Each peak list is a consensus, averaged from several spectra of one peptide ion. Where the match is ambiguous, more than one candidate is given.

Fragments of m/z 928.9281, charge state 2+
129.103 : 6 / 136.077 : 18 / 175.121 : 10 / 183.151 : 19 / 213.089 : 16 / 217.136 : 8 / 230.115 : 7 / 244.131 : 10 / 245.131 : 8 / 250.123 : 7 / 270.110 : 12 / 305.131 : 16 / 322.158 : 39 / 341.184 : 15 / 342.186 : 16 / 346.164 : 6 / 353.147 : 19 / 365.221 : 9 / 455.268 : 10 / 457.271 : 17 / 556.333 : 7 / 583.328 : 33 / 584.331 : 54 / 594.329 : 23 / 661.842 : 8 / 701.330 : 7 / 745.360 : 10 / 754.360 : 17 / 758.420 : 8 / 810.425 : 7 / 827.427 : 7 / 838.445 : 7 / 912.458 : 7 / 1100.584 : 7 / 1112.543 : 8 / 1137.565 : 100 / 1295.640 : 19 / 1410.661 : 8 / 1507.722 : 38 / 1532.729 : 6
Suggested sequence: WYPDGTPLPEFYSER
Estimated probability: 0.90
Runners-up: none found
Mods: none
Calculated mass: 1855.8417 Da
Intensity explained: 45%
Cleavages seen: 6 of 14
Protein: Putative lipoprotein AcfD homolog (yghJ, P0CK95)
Species: Escherichia coli
Order not shown by the fragments: W1-Y2, G5-T6, P7-E10, F11-E14
Labelled peaks: {"immonium Y": 136.077, "y1+": 175.121, "int PD": 213.089, "int PDG": 270.110, "a2+": 322.158, "y5+": 701.330, "y13-H2O++": 745.360, "y13++": 754.360, "y9+": 1137.565, "y11+": 1295.640, "y12+": 1410.661, "y13+": 1507.722}

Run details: Sample origin: Escherichia coli. Tandem mass spectra were obtained by HCD.